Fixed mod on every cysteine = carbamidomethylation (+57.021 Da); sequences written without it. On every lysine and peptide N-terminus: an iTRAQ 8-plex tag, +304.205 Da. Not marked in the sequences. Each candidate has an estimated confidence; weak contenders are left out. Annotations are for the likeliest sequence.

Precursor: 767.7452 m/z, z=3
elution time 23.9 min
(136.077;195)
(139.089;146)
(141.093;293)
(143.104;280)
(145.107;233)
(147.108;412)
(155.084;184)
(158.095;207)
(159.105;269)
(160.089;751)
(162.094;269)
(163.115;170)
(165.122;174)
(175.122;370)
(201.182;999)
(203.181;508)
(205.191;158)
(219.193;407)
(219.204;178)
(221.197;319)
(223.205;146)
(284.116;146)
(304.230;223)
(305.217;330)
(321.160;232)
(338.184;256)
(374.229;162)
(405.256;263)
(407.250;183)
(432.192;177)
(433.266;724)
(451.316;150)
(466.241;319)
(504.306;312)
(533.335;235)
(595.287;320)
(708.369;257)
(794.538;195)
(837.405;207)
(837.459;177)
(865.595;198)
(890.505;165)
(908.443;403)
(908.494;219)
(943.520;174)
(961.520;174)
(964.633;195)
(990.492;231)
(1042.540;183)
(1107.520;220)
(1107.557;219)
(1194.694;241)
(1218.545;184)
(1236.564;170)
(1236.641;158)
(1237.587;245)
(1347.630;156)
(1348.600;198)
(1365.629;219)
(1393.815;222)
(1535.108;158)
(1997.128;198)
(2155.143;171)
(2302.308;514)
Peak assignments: 175.122 [y1 +R], 338.184 [y2 +Y], 466.241 [y3 +Q], 595.287 [y4 +E], 708.369 [y5 +I], 837.405 [y6 +E], 908.443 [y7 +A], 1107.557 [y9 +AQ], 1236.564 [y10 +E], 1365.629 [y11 +E], 433.266 [b1 +Q], 504.306 [b2 +A], 533.335 [b4^2+ +KE], 1194.694 [b5 +E], 1393.815 [b7 +AQ], 158.095 [y1-NH3], 321.160 [y2-NH3], 1347.630 [y11-H2O], 1348.600 [y11-NH3], 136.077 [imm Y]
Candidate peptides: {"QAKEEAQAEIEQYR": "99%"}
PTMs: only the fixed ones | Molecular formula: C85[13C]14H161N27[15N]2O33 | Theoretical neutral mass: 2300.2222 Da | Precursor mass error: -3.7 ppm | Cleavages seen: 12 of 13 | From protein: V-type proton ATPase subunit G 1 (Atp6v1g1, Q9CR51) | Position in protein: 35-48 | Organism: Mus musculus | Neutral mass: 2300.214 Da | Stretches of unproven order: A6-Q7

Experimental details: Species: Mus musculus. Sample conditions: material: cultured fibroblast cells; time: 24 h treatment; medium: DMEM with 10% fetal bovine serum; mixed in run: normal NIH-3T3 and Ras-transformed NIH-3T3 cells treated with vehicle (DMSO), geldanamycin, PU-H71 or pochoxime A. Protease for the digest: trypsin. Analysis was carried out on TripleTOF 5600.